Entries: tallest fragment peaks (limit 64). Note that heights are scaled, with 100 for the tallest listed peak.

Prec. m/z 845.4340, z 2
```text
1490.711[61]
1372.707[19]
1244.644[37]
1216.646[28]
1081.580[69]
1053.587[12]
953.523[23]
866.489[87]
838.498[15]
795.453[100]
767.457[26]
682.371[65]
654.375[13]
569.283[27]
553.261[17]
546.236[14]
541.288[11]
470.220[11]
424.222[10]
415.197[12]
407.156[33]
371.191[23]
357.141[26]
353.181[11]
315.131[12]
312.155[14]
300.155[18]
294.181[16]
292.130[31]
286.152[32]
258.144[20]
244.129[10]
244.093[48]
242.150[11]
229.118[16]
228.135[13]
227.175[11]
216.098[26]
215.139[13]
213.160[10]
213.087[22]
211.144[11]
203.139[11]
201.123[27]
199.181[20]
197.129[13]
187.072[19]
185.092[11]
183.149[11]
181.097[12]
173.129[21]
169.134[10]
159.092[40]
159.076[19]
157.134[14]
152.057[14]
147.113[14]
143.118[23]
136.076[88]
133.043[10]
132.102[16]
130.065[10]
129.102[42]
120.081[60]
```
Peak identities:
  132.102 y1
  203.139 y2
  286.152 b2
  569.283 b4
  682.371 b5
  795.453 b6
  866.489 b7
  953.523 b8
  1081.580 b9
  541.288 b9++
  1244.644 b10
  1372.707 b11
  300.155 y3-H2O
  654.375 a5
  767.457 a6
  838.498 a7
  1053.587 a9
  1216.646 a10
  159.076 internal AS
  187.072 internal DA
  199.181 internal LL-CO
  216.098 internal SQ
  227.175 internal LL
  244.093 internal QD
  292.130 internal QY
  315.131 internal QDA
  407.156 internal YQD
  136.076 Y immonium
  159.092 W immonium
Ranking: {"REPWLLASQYQDAI": "secure, 99%"}
Elemental formula: C77H116N20O23
Theoretical neutral mass: 1688.8522 Da
Error: +0.7 ppm
Share of listed intensity explained: 60%
Protein: Neutral alpha-glucosidase AB (Ganab, Q8BHN3)
Position in protein: 684-697
Neutral mass: 1688.853 Da
Peptide ends: one end was not made by the enzyme
Order not fixed by the main ion series: R1-E2, P3-W4

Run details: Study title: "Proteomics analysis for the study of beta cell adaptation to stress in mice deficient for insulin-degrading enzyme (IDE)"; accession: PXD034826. The sample was sourced from Mus musculus. The proteins had been digested by trypsin. These spectra were measured on timsTOF. Multiply charged fragments may be listed at their singly charged m/z, since the data were charge-deconvoluted.